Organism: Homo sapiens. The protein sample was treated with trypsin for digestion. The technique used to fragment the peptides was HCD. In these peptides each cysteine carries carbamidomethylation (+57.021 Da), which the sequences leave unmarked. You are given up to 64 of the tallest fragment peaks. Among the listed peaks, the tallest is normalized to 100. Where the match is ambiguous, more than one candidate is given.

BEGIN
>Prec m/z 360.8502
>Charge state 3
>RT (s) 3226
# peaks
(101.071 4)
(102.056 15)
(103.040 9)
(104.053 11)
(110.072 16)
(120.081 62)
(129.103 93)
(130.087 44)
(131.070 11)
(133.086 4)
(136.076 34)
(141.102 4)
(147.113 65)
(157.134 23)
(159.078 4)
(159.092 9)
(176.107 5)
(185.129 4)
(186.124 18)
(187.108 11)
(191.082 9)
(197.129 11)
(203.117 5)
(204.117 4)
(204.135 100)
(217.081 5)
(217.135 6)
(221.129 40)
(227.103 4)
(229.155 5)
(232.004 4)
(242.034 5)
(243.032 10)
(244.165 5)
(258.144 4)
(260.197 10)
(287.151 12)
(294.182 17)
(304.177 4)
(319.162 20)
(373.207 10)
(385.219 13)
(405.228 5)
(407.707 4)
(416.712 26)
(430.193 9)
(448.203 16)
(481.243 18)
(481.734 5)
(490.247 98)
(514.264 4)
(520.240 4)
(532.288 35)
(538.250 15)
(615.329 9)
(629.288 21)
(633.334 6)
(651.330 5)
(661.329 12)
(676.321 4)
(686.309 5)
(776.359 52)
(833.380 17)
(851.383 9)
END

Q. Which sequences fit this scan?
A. {"TFRLDEDGK": "99%"}

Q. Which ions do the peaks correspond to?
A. 102.056 = imm(E), 120.081 = imm(F), 129.103 = y_1-H2O, 130.087 = y_1-NH3, 147.113 = y_1, 186.124 = y_2-H2O, 187.108 = y_2-NH3, 203.117 = b_3(2+), 204.135 = y_2, 221.129 = a_2, 304.177 = int(FR), 319.162 = y_3, 385.219 = int(RLD), 405.228 = b_3, 407.707 = y_7-H2O(2+), 416.712 = y_7(2+), 430.193 = y_4-H2O, 448.203 = y_4, 481.243 = y_8-H2O(2+), 481.734 = y_8-NH3(2+), 490.247 = y_8(2+), 514.264 = int(RLDE), 532.288 = int(FRLD), 615.329 = b_5-H2O, 633.334 = b_5, 676.321 = y_6